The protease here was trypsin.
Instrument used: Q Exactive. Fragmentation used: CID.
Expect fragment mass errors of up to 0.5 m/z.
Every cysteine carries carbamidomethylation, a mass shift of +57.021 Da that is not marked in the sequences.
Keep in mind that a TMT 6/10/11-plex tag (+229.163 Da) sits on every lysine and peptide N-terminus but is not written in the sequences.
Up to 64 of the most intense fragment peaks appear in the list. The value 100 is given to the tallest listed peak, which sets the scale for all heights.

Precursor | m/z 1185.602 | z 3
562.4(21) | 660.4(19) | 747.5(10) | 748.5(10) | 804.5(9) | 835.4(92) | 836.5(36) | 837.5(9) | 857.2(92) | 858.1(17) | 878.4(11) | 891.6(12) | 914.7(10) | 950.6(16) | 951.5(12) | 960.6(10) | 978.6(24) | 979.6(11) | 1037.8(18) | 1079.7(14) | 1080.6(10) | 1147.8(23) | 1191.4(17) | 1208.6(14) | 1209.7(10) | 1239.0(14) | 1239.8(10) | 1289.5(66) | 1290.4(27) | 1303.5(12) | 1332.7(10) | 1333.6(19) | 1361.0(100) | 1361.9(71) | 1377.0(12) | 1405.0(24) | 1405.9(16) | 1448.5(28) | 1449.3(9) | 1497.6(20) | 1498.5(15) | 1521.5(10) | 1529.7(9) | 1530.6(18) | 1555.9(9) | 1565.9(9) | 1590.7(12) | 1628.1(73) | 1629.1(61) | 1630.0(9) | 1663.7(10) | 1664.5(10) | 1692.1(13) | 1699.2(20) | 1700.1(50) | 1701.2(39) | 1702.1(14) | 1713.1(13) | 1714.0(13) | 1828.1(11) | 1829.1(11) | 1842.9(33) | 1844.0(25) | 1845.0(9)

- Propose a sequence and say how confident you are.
  1. APVYSGSSPVSGYFVDFKEEDSGEWK (confidence 0.99)

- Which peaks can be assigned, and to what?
  562.4 -> y2 | 748.5 -> y4 | 835.4 -> y5 | 950.6 -> y6 | 1208.6 -> y8 | 1565.9 -> y9 | 1713.1 -> y10 | 857.2 -> y10++ | 1828.1 -> y11 | 914.7 -> y11++ | 1037.8 -> y13++ | 1147.8 -> y15++ | 1191.4 -> y16++ | 1289.5 -> y18++ | 1332.7 -> y19++ | 1405.0 -> y21++ | 1448.5 -> y22++ | 1529.7 -> y23++ | 1628.1 -> y25++ | 660.4 -> b4 | 747.5 -> b5 | 804.5 -> b6 | 891.6 -> b7 | 978.6 -> b8 | 1842.9 -> b16 | 1239.0 -> b19++ | 1303.5 -> b20++ | 1361.0 -> b21++ | 1497.6 -> b24++ | 1590.7 -> b25++ | 836.5 -> y5 M+1 | 951.5 -> y6 M+1 | 979.6 -> b8 M+1 | 1209.7 -> y8 M+1 | 1714.0 -> y10 M+1 | 1829.1 -> y11 M+1 | 1844.0 -> b16 M+1

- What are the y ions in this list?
  y2, y4, y5, y6, y8, y9, y10, y11, y13, y15, y16, y18, y19, y21, y22, y23 and y25.

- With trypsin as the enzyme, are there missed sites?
  1 found, after K18.